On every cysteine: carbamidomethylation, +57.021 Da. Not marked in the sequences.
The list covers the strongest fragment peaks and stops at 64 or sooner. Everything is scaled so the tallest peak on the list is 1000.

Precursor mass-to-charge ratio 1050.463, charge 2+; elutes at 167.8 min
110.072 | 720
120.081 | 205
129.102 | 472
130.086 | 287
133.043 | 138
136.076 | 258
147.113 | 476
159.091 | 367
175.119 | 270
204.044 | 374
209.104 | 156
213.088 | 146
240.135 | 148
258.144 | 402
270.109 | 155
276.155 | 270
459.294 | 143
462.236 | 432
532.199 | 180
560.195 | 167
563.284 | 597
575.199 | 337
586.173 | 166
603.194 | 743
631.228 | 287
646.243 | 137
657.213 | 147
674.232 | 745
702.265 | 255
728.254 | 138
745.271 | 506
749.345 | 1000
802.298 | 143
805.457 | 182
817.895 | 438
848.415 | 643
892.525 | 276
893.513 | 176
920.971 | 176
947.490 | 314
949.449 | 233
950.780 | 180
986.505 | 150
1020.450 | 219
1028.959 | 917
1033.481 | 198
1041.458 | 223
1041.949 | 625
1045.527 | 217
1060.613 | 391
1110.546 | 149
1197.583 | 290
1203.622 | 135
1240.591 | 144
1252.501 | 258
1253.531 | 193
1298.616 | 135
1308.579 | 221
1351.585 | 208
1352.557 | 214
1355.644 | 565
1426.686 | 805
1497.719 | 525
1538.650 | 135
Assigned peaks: {"y1 +K": 147.113, "y2 +E": 276.155, "y3 +W": 462.236, "y4 +T": 563.284, "y6 +GE": 749.345, "y7 +V": 848.415, "y8 +V": 947.490, "y9 +Y": 1110.546, "y10 +S": 1197.583, "y11 +T": 1298.616, "y12 +G": 1355.644, "y13 +A": 1426.686, "y14 +A": 1497.719, "y15 2+ +H": 817.895, "b1 +(+43.01)-C": 204.044, "b4 +FDH": 603.194, "b5 +A": 674.232, "b6 +A": 745.271, "b7 +G": 802.298, "b11": 1252.501, "b12 +V": 1351.585, "y1-H2O": 129.102, "y1-NH3": 130.086, "y2-H2O": 258.144, "a4": 575.199, "a5": 646.243, "p-H2O 2+": 1041.458, "p-NH3 2+": 1041.949, "internal-HA": 209.104, "immonium H": 110.072, "immonium F": 120.081, "immonium C(cam)": 133.043, "immonium Y": 136.076, "immonium W": 159.091}
Match: (+43.01)-CFDHAAGTSYVVGETWEK [0.99]
PTMs: carbamylation on the N-terminus; Molecular formula: C92H130N24O31S; Theoretical neutral mass: 2098.9055 Da; Matched intensity: 68%; From protein: Fibronectin (FN1, P02751); Residues: 186-203; Protein's organism: Homo sapiens; Neutral mass: 2098.911 Da
Likely also present: KPTPIQLNPAPDGSAVNGTSSAETNLEALQK/3 at m/z 1050.21, with y4 459.294, b8 892.525, b10 1060.613, y11 1203.622

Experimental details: The sample was taken from Homo sapiens. Sample conditions: material: cell line; strain: KURAMOCHI. The digestion used trypsin. Fragmentation type: HCD.